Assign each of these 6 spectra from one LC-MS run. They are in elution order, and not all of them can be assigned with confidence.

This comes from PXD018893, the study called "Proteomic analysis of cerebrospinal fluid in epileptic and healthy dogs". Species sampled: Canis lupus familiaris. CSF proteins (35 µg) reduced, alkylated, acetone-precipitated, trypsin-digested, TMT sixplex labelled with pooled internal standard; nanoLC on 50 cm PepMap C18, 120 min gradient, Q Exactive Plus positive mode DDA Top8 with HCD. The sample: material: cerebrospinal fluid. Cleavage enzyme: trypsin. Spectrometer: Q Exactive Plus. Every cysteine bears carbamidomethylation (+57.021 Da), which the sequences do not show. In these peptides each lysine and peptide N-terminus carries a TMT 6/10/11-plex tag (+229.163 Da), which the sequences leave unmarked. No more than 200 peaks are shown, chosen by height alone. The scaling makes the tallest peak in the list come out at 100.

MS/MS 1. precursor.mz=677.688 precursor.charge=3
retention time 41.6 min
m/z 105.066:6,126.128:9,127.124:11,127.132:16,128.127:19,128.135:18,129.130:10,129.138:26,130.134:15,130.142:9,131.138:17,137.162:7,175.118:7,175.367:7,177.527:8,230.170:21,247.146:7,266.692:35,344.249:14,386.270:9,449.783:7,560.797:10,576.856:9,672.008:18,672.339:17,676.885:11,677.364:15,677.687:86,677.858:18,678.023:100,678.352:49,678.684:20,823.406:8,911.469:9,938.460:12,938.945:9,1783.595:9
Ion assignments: no assignments
Likeliest peptide: none found

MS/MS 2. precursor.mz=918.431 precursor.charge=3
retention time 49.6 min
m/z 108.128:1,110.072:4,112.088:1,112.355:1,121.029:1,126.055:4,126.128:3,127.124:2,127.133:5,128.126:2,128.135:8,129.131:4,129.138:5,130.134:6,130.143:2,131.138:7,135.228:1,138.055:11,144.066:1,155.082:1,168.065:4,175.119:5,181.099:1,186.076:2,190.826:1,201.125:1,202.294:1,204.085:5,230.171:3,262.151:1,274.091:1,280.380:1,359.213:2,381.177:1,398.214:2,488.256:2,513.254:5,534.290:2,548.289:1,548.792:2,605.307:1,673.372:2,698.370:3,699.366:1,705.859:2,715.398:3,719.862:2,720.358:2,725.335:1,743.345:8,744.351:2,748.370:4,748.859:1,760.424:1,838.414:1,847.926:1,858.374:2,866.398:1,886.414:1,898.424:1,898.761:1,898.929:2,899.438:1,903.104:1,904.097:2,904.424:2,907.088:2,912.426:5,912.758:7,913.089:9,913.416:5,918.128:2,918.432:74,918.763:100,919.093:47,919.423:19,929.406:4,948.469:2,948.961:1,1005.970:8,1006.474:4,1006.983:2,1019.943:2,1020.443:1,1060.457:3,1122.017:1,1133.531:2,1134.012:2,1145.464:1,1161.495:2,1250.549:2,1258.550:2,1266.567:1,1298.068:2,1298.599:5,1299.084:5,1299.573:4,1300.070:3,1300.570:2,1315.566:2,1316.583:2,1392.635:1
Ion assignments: 175.119 = y1 | 262.151 = y2 | 513.254 = y5 | 743.345 = y7 | 858.374 = y8 | 929.406 = y9 | 1060.457 = y10 | 1161.495 = y11 | 1258.550 = y12 | 1315.566 = y13 | 1019.943 = y21++ | 1133.531 = y23++ | 359.213 = b1 | 488.256 = b2 | 715.398 = b4 | 548.289 = b8++ | 605.307 = b10++ | 719.862 = b12++ | 748.370 = b13++ | 948.469 = b17++ | 1005.970 = b18++ | 725.335 = y7-H2O | 698.370 = b4-NH3 | 398.214 = b5-NH3++ | 838.414 = b15-H2O++ | 912.426 = p-H2O+++ | 918.432 = p+++ | 155.082 = PG internal | 381.177 = PPGE internal | 110.072 = H immonium | 112.088 = R-NH3 immonium | 230.171 = tag ion | 126.128 = reporter ion | 127.124 = reporter ion | 127.133 = reporter ion | 128.126 = reporter ion | 128.135 = reporter ion | 129.131 = reporter ion | 129.138 = reporter ion | 130.134 = reporter ion | 130.143 = reporter ion | 131.138 = reporter ion | 720.358 = b12++ iso1 | 744.351 = y7 iso1 | 912.758 = p-H2O+++ iso1 | 913.089 = p-H2O+++ iso2 | 913.416 = p-H2O+++ iso3 | 918.763 = p+++ iso1 | 919.093 = p+++ iso2 | 919.423 = p+++ iso3 | 1006.474 = b18++ iso1 | 1006.983 = b18++ iso2 | 1020.443 = y21++ iso1
Likeliest peptide: EEARPPGEGGTQGPTMADTEGGHSR
Estimated confidence: very high, 99%

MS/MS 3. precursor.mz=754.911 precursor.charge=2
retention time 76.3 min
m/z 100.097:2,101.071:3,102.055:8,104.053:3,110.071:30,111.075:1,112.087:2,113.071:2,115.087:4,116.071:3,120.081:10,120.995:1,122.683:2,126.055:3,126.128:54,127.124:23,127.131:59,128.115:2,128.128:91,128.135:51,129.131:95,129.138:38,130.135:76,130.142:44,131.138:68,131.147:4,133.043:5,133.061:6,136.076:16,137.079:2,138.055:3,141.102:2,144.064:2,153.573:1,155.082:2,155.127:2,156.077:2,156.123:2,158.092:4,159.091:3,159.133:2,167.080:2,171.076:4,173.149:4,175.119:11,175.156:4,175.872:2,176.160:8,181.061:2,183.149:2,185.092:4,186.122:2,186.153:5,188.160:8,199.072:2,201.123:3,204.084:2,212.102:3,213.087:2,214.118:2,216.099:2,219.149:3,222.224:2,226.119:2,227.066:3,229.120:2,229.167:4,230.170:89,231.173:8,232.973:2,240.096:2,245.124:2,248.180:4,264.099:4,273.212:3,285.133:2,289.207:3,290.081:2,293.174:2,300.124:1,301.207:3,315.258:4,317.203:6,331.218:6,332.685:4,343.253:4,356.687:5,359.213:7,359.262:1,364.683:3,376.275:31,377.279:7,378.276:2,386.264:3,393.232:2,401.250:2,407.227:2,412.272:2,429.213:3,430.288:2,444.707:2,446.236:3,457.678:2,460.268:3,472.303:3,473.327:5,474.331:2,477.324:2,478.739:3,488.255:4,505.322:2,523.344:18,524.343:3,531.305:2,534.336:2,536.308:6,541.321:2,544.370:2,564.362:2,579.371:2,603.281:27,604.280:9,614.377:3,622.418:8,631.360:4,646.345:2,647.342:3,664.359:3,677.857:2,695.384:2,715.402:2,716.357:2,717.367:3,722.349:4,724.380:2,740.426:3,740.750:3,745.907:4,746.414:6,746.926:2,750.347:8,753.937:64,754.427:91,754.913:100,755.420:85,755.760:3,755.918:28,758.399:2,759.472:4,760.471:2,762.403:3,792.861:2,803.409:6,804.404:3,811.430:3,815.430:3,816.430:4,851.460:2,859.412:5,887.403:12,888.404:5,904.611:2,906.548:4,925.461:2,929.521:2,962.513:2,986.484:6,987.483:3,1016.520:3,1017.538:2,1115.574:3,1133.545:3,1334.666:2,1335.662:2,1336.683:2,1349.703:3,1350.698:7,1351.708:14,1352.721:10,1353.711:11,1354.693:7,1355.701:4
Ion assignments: 376.275 = y1 | 523.344 = y2 | 622.418 = y3 | 759.472 = y4 | 906.548 = y5 | 359.213 = b1 | 488.255 = b2 | 603.281 = b3 | 750.347 = b4 | 887.403 = b5 | 986.484 = b6 | 1133.545 = b7 | 331.218 = a1 | 859.412 = a5 | 745.907 = p-H2O++ | 754.913 = p++ | 102.055 = E immonium | 110.071 = H immonium | 120.081 = F immonium | 230.170 = tag ion | 126.128 = reporter ion | 127.124 = reporter ion | 127.131 = reporter ion | 128.128 = reporter ion | 128.135 = reporter ion | 129.131 = reporter ion | 129.138 = reporter ion | 130.135 = reporter ion | 130.142 = reporter ion | 131.138 = reporter ion | 131.147 = reporter ion | 111.075 = H immonium iso1 | 231.173 = tag ion iso1 | 377.279 = y1 iso1 | 524.343 = y2 iso1 | 604.280 = b3 iso1 | 746.414 = p-H2O++ iso1 | 755.420 = p++ iso1 | 755.918 = p++ iso2 | 760.471 = y4 iso1 | 888.404 = b5 iso1 | 987.483 = b6 iso1
Likeliest peptide: EEDFHVFK
Estimated confidence: very high, 99%

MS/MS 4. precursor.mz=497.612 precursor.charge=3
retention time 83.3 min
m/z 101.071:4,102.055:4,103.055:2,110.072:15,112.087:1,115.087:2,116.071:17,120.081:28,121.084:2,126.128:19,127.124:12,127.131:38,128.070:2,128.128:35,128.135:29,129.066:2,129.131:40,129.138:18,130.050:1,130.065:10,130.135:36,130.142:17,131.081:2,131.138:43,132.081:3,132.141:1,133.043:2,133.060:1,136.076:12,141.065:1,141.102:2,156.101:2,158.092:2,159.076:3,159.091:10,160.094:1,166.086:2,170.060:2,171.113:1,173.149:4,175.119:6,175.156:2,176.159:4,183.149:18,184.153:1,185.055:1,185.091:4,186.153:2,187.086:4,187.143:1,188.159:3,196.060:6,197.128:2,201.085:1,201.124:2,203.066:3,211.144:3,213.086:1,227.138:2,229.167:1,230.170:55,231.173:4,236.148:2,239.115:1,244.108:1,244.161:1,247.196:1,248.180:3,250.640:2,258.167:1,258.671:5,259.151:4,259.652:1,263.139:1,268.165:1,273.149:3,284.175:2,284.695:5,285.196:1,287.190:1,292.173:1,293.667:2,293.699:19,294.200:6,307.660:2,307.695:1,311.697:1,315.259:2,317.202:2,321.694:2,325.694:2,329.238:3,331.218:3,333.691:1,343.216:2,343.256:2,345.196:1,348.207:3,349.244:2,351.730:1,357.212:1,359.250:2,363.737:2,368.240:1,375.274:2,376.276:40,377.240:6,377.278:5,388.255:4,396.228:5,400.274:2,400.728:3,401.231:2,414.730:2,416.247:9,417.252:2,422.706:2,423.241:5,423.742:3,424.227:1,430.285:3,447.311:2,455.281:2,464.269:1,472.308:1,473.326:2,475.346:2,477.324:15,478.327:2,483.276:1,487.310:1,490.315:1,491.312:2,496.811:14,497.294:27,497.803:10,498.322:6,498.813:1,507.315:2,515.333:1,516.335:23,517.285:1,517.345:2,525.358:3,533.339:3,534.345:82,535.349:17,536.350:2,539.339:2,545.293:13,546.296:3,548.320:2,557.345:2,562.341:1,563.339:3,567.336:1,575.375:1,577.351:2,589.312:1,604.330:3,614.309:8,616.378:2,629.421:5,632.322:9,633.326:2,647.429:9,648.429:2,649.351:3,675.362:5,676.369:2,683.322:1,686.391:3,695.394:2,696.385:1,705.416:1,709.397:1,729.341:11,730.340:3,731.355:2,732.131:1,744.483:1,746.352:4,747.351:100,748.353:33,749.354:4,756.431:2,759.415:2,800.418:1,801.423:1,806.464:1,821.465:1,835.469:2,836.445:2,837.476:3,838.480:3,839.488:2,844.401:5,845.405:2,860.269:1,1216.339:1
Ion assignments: 376.276 = y1 | 477.324 = y2 | 534.345 = y3 | 647.429 = y4 | 744.483 = y5 | 416.247 = b1 | 545.293 = b2 | 632.322 = b3 | 747.351 = b4 | 844.401 = b5 | 359.250 = y1-NH3 | 516.335 = y3-H2O | 258.671 = y3-H2O++ | 629.421 = y4-H2O | 363.737 = y5-H2O++ | 614.309 = b3-H2O | 729.341 = b4-H2O | 388.255 = a1 | 604.330 = a3 | 131.081 = GT-CO internal | 141.065 = GT-H2O internal | 159.076 = GT internal | 171.113 = LG internal | 183.149 = PL-CO internal | 185.055 = SD-H2O internal | 185.091 = DP-CO internal | 203.066 = SD internal | 211.144 = PL internal | 213.086 = DP internal | 268.165 = PLG internal | 102.055 = E immonium | 159.091 = W immonium | 230.170 = tag ion | 126.128 = reporter ion | 127.124 = reporter ion | 127.131 = reporter ion | 128.128 = reporter ion | 128.135 = reporter ion | 129.131 = reporter ion | 129.138 = reporter ion | 130.135 = reporter ion | 130.142 = reporter ion | 131.138 = reporter ion | 132.141 = reporter ion iso1 | 160.094 = W immonium iso1 | 184.153 = PL-CO internal iso1 | 231.173 = tag ion iso1 | 377.278 = y1 iso1 | 417.252 = b1 iso1 | 478.327 = y2 iso1 | 535.349 = y3 iso1 | 536.350 = y3 iso2 | 546.296 = b2 iso1 | 633.326 = b3 iso1 | 648.429 = y4 iso1 | 730.340 = b4-H2O iso1 | 748.353 = b4 iso1 | 749.354 = b4 iso2 | 845.405 = b5 iso1
Likeliest peptide: WESDPLGTK
Estimated confidence: very high, 99%

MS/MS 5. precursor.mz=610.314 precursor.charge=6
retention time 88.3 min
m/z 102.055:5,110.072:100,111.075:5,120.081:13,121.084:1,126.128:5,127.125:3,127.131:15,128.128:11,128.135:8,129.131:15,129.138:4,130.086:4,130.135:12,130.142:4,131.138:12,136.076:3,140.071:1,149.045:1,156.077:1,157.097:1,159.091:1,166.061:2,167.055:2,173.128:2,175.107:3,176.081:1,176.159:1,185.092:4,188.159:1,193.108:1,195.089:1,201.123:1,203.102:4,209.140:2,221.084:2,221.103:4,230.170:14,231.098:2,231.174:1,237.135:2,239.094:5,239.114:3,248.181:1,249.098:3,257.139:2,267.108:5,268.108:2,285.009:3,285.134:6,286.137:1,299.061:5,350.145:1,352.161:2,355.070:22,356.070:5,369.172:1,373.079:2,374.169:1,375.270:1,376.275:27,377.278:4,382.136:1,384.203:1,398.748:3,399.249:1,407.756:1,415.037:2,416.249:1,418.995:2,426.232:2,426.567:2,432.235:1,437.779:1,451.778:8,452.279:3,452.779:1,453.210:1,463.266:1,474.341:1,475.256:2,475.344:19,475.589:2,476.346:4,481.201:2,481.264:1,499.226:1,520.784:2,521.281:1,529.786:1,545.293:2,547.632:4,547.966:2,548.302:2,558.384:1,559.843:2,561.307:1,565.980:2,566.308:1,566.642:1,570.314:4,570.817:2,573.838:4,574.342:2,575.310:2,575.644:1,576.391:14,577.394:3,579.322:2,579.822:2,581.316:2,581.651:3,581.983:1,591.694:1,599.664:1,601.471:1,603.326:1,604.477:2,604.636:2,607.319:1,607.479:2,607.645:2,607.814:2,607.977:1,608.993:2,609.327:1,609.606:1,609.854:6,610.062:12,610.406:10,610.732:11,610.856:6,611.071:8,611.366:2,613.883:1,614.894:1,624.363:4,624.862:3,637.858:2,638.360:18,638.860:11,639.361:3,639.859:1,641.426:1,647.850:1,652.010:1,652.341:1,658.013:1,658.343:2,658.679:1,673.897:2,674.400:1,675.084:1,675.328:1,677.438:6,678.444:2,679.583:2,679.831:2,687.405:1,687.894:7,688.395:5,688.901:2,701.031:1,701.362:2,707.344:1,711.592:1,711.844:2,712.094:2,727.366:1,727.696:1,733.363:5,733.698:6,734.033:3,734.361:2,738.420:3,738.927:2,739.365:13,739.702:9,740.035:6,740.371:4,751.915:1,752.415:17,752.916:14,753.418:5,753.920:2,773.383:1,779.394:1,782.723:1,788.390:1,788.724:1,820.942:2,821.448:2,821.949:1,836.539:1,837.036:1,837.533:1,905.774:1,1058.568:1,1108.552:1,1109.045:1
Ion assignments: 376.275 = y1 | 475.344 = y2 | 576.391 = y3 | 677.438 = y4 | 407.756 = y5++ | 1058.568 = y7 | 529.786 = y7++ | 579.322 = y8++ | 647.850 = y9++ | 432.235 = y9+++ | 481.264 = y10+++ | 416.249 = b1 | 545.293 = b2 | 451.778 = b3++ | 573.838 = b5++ | 638.360 = b6++ | 687.894 = b7++ | 752.415 = b8++ | 820.942 = b9++ | 547.632 = b9+++ | 581.316 = b10+++ | 658.013 = b12+++ | 701.031 = b13+++ | 1108.552 = b14++ | 739.365 = b14+++ | 788.390 = b15+++ | 558.384 = y3-H2O | 398.748 = y5-H2O++ | 463.266 = y6-H2O++ | 520.784 = y7-H2O++ | 570.314 = y8-H2O++ | 607.319 = p-H2O^6 | 607.479 = p-NH3^6 | 173.128 = TV-CO internal | 175.107 = TT-CO internal | 185.092 = TT-H2O internal | 201.123 = TV internal | 203.102 = TT internal | 209.140 = HV-CO internal | 221.103 = HT-H2O internal | 231.098 = TE internal | 237.135 = HV internal | 239.114 = HT internal | 249.098 = EH-H2O internal | 257.139 = FH-CO internal | 267.108 = EH internal | 285.134 = FH internal | 352.161 = HVD internal | 374.169 = PFE internal | 382.136 = DEH internal | 384.203 = FHV internal | 481.201 = HVDE internal | 499.226 = DFHV internal | 102.055 = E immonium | 110.072 = H immonium | 120.081 = F immonium | 159.091 = W immonium | 230.170 = tag ion | 126.128 = reporter ion | 127.125 = reporter ion | 127.131 = reporter ion | 128.128 = reporter ion | 128.135 = reporter ion | 129.131 = reporter ion | 129.138 = reporter ion | 130.135 = reporter ion | 130.142 = reporter ion | 131.138 = reporter ion | 111.075 = H immonium iso1 | 121.084 = F immonium iso1 | 231.174 = tag ion iso1 | 286.137 = FH internal iso1 | 377.278 = y1 iso1 | 399.249 = y5-H2O++ iso1 | 452.279 = b3++ iso1 | 452.779 = b3++ iso2 | 476.346 = y2 iso1 | 521.281 = y7-H2O++ iso1 | 547.966 = b9+++ iso1 | 548.302 = b9+++ iso2 | 570.817 = y8-H2O++ iso1 | 574.342 = b5++ iso1 | 577.394 = y3 iso1 | 579.822 = y8++ iso1 | 581.651 = b10+++ iso1 | 581.983 = b10+++ iso2 | 607.645 = p-NH3^6 iso1 | 607.814 = p-NH3^6 iso2 | 607.977 = p-NH3^6 iso3 | 638.860 = b6++ iso1 | 639.361 = b6++ iso2 | 639.859 = b6++ iso3 | 658.343 = b12+++ iso1 | 658.679 = b12+++ iso2 | 678.444 = y4 iso1 | 688.395 = b7++ iso1 | 688.901 = b7++ iso2 | 701.362 = b13+++ iso1 | 739.702 = b14+++ iso1 | 740.035 = b14+++ iso2 | 740.371 = b14+++ iso3 | 752.916 = b8++ iso1 | 753.418 = b8++ iso2 | 753.920 = b8++ iso3 | 788.724 = b15+++ iso1 | 821.448 = b9++ iso1 | 821.949 = b9++ iso2 | 1109.045 = b14++ iso1
Likeliest peptide: WEKPFEVEHTTEEDFHVDEHTTVK
Estimated confidence: very high, 99%

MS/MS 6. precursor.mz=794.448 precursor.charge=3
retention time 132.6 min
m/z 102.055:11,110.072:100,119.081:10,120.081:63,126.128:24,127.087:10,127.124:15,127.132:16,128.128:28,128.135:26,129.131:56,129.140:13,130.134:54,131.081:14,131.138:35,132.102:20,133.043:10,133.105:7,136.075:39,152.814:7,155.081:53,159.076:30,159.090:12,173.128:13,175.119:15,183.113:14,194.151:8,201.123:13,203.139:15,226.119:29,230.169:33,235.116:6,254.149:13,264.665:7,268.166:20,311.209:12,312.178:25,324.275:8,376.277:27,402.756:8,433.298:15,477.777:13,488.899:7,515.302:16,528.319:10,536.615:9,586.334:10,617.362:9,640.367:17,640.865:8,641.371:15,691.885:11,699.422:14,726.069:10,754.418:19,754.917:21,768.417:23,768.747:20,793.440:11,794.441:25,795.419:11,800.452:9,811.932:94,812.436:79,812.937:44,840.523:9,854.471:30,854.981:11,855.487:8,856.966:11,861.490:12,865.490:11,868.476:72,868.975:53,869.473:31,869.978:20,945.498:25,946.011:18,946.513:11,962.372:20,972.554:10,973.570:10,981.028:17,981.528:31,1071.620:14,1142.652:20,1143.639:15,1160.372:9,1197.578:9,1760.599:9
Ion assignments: no assignments
Likeliest peptide: no confident match